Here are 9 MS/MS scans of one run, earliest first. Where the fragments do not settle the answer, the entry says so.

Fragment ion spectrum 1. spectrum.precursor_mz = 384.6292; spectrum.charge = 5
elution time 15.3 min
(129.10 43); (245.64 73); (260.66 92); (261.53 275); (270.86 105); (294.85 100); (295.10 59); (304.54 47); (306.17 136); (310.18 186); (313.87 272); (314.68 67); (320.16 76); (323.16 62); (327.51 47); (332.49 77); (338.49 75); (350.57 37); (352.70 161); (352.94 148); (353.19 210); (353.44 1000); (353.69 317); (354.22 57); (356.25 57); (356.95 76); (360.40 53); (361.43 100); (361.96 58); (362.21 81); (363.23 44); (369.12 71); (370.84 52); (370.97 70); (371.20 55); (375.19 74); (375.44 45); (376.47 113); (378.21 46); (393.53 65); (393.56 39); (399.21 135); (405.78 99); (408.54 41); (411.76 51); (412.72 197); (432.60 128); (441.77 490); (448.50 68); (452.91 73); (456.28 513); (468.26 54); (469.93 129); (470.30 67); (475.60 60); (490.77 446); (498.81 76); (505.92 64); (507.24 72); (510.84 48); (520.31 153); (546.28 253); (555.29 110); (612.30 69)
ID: AKKGKVVVEGVNQGQKHL - high
Mods: none; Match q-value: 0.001; Species: Chlamydomonas reinhardtii; Order not fixed by the main ion series: A1-V7, N12-L18
Ion assignments:
ion	m/z
y9(2+)	490.77
b9(3+)	313.87
y10-H2O(2+)	546.28
y7(2+)	412.72
y10(2+)	555.29
b8(3+)	270.86
b8(2+)	405.78
b10(2+)	498.81
b9(2+)	470.30
b7(2+)	356.25
y9(3+)	327.51

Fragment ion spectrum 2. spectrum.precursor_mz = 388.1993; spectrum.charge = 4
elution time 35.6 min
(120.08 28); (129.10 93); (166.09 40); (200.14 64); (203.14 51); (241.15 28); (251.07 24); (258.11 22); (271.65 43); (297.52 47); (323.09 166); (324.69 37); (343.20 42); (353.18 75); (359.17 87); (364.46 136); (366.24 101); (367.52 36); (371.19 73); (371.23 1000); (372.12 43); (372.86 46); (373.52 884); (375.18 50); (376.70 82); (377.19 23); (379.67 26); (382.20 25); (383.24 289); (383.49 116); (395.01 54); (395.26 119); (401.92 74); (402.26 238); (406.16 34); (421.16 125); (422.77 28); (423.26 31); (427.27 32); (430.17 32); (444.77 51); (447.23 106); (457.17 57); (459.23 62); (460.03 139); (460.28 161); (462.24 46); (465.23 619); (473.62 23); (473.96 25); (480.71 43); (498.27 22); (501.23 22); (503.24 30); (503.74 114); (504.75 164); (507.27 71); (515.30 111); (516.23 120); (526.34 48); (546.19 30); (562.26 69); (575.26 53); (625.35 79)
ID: GVKAADDAKDARWF - high
Mods: none; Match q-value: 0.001; Order not fixed by the main ion series: G1-V2, K3-A5, A8-W13
Ion assignments:
ion	m/z
y12(3+)	465.23
y8(2+)	504.75
y7(2+)	447.23
a2	129.10
y9(2+)	562.26
y9(3+)	375.18
b13(3+)	462.24
b6(2+)	271.65
y1	166.09
b5	427.27
immonium F	120.08

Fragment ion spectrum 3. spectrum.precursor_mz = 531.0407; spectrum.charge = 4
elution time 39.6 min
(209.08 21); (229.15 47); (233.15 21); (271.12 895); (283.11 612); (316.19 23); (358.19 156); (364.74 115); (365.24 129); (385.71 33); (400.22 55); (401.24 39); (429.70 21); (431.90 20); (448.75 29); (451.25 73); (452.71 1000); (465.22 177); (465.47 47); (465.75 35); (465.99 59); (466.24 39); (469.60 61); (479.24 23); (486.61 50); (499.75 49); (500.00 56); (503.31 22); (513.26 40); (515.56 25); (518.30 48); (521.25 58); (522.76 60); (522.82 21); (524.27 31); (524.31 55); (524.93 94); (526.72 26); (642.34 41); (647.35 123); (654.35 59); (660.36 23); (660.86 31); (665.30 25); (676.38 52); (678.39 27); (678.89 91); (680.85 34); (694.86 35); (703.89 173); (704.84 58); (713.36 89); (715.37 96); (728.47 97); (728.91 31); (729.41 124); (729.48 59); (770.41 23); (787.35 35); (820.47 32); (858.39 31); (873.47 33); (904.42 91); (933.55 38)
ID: VKAAGLDDPARAQLPDNRTL - low
Ion assignments:
ion	m/z
b14(2+)	703.89
y6(2+)	358.19
b13(2+)	647.35
y6	715.37
y12(3+)	451.25
b14(3+)	469.60
y12(2+)	676.38
b8(2+)	385.71
b8	770.41
y2	233.15
b13(3+)	431.90

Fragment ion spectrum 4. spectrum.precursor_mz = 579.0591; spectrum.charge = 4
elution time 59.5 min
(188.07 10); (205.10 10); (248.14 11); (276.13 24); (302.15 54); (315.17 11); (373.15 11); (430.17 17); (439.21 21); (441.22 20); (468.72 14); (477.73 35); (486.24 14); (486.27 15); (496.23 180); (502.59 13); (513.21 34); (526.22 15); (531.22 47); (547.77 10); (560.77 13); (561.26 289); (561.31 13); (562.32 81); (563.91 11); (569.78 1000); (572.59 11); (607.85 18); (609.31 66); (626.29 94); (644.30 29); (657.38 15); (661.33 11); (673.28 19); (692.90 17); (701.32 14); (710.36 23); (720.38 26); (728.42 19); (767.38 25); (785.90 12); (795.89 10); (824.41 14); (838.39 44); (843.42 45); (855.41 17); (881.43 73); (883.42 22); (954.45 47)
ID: NNDKEEKAAVIAASERARDIL - high
Mods: none; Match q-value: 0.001; Species: Chlamydomonas reinhardtii; Order not fixed by the main ion series: N1-K7, I11-E15, R16-L21
Ion assignments:
ion	m/z
y14(2+)	728.42
y11(2+)	607.85
y13(2+)	692.90
y12(2+)	657.38
b15(2+)	785.90

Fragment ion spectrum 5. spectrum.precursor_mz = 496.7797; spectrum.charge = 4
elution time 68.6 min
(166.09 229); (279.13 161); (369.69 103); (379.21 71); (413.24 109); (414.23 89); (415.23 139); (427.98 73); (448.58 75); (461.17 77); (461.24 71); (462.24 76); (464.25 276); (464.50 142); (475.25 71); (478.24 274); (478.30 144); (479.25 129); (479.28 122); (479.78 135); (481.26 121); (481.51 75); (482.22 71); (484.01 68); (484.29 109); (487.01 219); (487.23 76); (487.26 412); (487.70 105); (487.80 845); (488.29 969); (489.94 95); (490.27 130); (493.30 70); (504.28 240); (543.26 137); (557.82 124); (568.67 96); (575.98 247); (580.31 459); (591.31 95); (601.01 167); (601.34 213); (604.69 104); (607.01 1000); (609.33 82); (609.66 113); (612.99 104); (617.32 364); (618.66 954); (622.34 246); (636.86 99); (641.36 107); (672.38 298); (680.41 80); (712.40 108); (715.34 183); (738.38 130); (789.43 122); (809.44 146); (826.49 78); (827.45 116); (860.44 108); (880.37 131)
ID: DGLKAGVALPRQRLLDDF - high
Mods: none; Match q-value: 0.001; Species: Chlamydomonas reinhardtii; Order not fixed by the main ion series: D1-G2, L3-V7, P10-D16
Ion assignments:
ion	m/z
b17(3+)	607.01
y9(2+)	580.31
y11(2+)	672.38
y1	166.09
b9(2+)	413.24
b8	712.40
b7	641.36
y16(3+)	604.69
y10(2+)	636.86
b16(3+)	568.67
y11(3+)	448.58

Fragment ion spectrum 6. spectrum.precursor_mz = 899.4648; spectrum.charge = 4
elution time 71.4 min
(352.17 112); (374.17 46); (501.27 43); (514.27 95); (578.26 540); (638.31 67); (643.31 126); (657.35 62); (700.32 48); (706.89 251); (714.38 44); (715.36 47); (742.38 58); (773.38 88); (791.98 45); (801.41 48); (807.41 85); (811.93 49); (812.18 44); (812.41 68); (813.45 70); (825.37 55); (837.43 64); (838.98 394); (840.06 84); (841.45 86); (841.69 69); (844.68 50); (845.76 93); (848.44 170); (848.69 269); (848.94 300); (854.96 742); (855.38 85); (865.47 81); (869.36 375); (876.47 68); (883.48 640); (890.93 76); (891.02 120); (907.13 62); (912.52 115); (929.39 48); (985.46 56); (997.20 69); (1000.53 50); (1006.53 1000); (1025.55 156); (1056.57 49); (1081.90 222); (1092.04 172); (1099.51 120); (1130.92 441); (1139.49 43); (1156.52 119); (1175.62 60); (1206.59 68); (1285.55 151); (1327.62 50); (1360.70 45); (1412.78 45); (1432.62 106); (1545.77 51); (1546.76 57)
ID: VERSEIVVGSKEVPPKEGEPTGDDAIKGIPEFW - high
Mods: none; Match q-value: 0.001; Species: Chlamydomonas reinhardtii; Order not fixed by the main ion series: V1-I6, G9-S10, K11-E12, P14-E19, P20-D23, A25-I26, K27-I29, P30-E31
Ion assignments:
ion	m/z
b29(3+)	1006.53
y4	578.26
b32(3+)	1130.92
b13(2+)	706.89
b31(3+)	1081.90
y20(2+)	1092.04
b19(2+)	1025.55
b8	912.52
y2	352.17
b24(3+)	845.76
y14(2+)	773.38
b23(3+)	807.41
b7	813.45
y7	876.47
int. PPKEGE	638.31
b26(3+)	907.13
b12(2+)	657.35
y10	1175.62
y14	1545.77
b10	1056.57
int. PEF	374.17
b13	1412.78
b6	714.38

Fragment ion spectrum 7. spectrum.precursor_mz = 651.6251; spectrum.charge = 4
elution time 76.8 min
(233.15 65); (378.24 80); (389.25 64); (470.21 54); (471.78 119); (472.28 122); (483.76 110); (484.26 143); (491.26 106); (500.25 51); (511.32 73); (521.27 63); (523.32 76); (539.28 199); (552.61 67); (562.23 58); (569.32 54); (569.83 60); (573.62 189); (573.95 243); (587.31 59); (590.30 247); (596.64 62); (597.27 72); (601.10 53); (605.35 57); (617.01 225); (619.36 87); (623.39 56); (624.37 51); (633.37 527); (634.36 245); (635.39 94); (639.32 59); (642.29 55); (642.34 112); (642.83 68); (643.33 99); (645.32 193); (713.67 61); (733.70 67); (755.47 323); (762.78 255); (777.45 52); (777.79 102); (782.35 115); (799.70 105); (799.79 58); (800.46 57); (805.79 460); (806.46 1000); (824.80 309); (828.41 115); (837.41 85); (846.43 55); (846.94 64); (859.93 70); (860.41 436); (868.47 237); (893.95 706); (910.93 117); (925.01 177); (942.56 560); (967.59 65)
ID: SVSPVVRVAVEPKNASDLPKLVEGL - high
Mods: none; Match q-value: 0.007; Species: Chlamydomonas reinhardtii; Order not fixed by the main ion series: S1-V2, P4-D17, P19-V22
Ion assignments:
ion	m/z
y23(3+)	806.46
b23(3+)	805.79
y7	755.47
b24(3+)	824.80
b22(3+)	762.78
b17(2+)	868.47
b18(3+)	617.01
b18(2+)	925.01
y22(3+)+i	777.79
y7(2+)	378.24
y22(3+)	777.45
int. PKLVEG	624.37

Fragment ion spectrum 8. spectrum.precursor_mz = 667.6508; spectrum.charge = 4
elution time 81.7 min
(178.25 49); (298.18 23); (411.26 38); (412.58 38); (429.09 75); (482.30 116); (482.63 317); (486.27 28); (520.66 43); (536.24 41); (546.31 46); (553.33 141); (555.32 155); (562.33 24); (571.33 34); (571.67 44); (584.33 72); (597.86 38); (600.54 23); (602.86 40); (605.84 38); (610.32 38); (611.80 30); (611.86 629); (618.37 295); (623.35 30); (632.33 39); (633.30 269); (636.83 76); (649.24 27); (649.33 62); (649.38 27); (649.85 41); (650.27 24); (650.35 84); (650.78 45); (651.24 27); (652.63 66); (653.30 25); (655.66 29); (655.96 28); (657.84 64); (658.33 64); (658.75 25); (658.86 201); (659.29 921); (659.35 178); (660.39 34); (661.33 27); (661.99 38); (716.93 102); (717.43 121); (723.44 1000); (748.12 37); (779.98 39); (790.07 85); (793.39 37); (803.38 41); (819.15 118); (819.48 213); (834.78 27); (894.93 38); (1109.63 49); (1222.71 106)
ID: VLDVPRLSASALPLPPPEQLKVSKL - low
Ion assignments:
ion	m/z
y13(2+)	723.44
b12(2+)	611.86
y13(3+)	482.63
y11(2+)	618.37
y23(3+)+i	819.48
b11(2+)	555.32
b14(2+)+i	717.43
y23(3+)	819.15
b12	1222.71
b14(2+)	716.93
b11	1109.63
b11-H2O(2+)	546.31
b12-H2O(2+)	602.86
y14(2+)	779.98
y11(3+)	412.58
b13(2+)	660.39

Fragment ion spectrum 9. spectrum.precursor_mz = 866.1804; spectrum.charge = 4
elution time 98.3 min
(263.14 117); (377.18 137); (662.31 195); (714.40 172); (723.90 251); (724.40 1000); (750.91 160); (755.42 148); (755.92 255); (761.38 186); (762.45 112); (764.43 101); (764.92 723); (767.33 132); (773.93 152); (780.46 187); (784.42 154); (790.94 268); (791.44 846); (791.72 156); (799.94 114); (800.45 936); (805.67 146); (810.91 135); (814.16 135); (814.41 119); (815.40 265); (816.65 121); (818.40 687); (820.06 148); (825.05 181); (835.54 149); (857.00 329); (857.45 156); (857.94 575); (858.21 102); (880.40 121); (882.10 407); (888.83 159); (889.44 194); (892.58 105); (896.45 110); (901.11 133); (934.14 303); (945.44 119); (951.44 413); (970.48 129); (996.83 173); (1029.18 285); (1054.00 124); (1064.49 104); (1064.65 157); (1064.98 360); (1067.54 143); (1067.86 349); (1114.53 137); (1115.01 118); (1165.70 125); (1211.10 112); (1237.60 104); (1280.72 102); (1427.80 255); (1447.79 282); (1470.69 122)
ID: SLPAVSSLPAATAAADC[Carbamidomethyl]NAAVRYTDVAGVDAVNPF - low
Ion assignments:
ion	m/z
y8	818.40
y6	662.31
y9	889.44
y7	761.38
b8	755.42
y3	377.18
y2	263.14
b25(2+)	1237.60

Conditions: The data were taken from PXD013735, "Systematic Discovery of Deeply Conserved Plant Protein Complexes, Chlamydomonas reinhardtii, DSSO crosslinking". Taxonomy: Chlamydomonas reinhardtii. Recorded for this sample: run type: fraction series; strain: UTEX 90; material: whole-cell native extract; treatment: DSSO crosslinking (0.5 mM, 1 hour); extract: size exclusion chromatography fraction of native extract; fraction: SEC fraction 14. Peptides were generated by digestion with chymotrypsin. Recorded with CID fragmentation (instrument: Orbitrap Fusion Lumos).